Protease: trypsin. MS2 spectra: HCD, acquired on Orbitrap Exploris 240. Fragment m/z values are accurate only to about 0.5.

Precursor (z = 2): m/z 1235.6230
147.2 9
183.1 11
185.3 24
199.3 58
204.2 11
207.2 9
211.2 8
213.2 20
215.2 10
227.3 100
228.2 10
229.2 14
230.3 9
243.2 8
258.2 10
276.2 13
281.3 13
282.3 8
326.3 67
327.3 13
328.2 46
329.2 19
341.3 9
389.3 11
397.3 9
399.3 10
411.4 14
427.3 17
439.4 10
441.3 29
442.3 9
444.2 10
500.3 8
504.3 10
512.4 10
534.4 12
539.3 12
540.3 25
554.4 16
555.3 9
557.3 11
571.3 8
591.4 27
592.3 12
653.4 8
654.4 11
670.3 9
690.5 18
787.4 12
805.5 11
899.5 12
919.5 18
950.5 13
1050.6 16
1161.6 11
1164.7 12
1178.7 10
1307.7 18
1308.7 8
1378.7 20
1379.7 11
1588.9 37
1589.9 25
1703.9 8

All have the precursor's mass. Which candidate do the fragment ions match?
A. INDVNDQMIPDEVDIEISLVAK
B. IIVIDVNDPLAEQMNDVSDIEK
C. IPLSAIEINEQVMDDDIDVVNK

Choice B (IIVIDVNDPLAEQMNDVSDIEK).

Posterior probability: 99%
Peaks accounted for:
y1 147.2
a2 199.3
b2 227.3
y2-H2O 258.2
y2 276.2
b3 326.3
y3 389.3
a4 411.4
b4 439.4
y4 504.3
b5 554.4
y5 591.4
y5 13C 592.3
b6 653.4
y11++ 654.4
y6 690.5
y7-H2O 787.4
y7 805.5
y8 919.5
y9 1050.6
y10-NH3 1161.6
y10 1178.7
y11 1307.7
y11 13C 1308.7
y12 1378.7
y12 13C 1379.7
y14 1588.9
y14 13C 1589.9
y15 1703.9